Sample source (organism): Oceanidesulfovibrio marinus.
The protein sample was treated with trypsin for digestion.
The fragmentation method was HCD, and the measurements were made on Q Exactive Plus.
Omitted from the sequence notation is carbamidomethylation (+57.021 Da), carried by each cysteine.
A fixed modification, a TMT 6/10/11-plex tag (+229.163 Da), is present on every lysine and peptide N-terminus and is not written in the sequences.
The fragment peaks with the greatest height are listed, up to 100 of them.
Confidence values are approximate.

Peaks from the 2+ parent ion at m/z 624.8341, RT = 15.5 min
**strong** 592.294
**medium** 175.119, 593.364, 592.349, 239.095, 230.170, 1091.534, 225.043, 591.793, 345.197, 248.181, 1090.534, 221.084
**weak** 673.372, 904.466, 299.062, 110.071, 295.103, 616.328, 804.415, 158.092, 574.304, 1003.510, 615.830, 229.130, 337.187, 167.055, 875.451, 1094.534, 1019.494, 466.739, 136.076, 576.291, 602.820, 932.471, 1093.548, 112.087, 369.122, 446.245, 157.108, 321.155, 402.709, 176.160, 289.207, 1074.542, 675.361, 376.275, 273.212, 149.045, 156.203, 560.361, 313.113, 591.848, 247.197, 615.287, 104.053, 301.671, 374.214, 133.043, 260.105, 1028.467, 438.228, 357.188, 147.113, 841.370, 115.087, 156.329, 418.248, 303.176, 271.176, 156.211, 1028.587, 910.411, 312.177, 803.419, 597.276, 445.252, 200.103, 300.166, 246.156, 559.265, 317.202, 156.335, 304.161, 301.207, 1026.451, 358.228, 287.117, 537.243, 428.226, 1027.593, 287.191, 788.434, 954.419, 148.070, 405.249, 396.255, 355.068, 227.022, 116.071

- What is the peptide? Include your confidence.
  DTQVMAGAAR
Probability correct: 99%
Also possible: none

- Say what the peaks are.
  104.053 = immonium M, 112.087 = immonium R-NH3, 157.108 = y1-H2O, 158.092 = y1-NH3, 175.119 = y1, 200.103 = internal AGA, 229.130 = y2-NH3, 230.170 = intact tag, 246.156 = y2, 260.105 = internal MAG, 300.166 = y3-NH3, 317.202 = a1, 345.197 = b1, 357.188 = y4-NH3, 374.214 = y4, 418.248 = a2, 445.252 = y5, 446.245 = b2, 559.265 = y6-NH3, 574.304 = b3, 576.291 = y6, 615.830 = precursor-H2O 2+, 616.328 = precursor-H2O 2+ M+1, 673.372 = b4, 675.361 = y7, 803.419 = y8, 804.415 = b5, 875.451 = b6, 904.466 = y9, 932.471 = b7, 1003.510 = b8, 1074.542 = b9